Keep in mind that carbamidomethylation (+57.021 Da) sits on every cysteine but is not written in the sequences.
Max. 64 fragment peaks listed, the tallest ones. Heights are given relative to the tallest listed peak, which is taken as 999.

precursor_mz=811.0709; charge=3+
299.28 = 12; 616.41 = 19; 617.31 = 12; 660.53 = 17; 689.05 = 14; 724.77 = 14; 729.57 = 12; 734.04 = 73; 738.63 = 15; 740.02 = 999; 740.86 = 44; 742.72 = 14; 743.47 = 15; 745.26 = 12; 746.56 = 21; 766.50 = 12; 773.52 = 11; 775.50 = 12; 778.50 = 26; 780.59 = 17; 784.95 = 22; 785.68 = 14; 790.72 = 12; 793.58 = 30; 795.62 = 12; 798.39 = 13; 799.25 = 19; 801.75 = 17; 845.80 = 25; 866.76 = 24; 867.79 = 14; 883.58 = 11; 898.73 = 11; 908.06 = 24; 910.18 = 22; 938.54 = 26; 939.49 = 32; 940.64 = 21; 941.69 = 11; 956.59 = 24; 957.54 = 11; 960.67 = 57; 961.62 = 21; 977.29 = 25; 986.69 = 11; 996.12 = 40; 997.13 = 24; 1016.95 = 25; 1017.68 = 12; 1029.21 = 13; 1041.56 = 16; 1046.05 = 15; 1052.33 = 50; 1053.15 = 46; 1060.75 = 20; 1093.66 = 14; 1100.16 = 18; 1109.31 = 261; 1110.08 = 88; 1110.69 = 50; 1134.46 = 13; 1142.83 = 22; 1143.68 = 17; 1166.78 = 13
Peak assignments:
y8 956.59
y15^2 910.18
y16^2 +T 960.67
y17^2 +L 1016.95
y18^2 +S 1060.75
y19^2 +P 1109.31
y19^3 740.02
y8-H2O 938.54
y8-NH3 939.49
y8-NH3 iso1 940.64
y8 iso1 957.54
Top candidate: VDPSLTEAEIKEYFETFGEVK - confident, 99%
Modified residues: none; Calculated mass: 2430.1842 Da; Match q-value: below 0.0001; Neutral mass: 2430.191 Da; Stretches of unproven order: V1-D2, E7-Y13, F14-K21

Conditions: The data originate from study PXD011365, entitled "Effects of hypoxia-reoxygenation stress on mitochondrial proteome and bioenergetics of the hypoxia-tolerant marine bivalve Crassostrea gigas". The sample was taken from Magallana gigas. Experimental condition: material: gill mitochondria; extract: phosphoprotein-enriched mitochondrial proteins. The peptides come from proteins digested with trypsin. Fragment masses are of low resolution, good to about 0.5 m/z.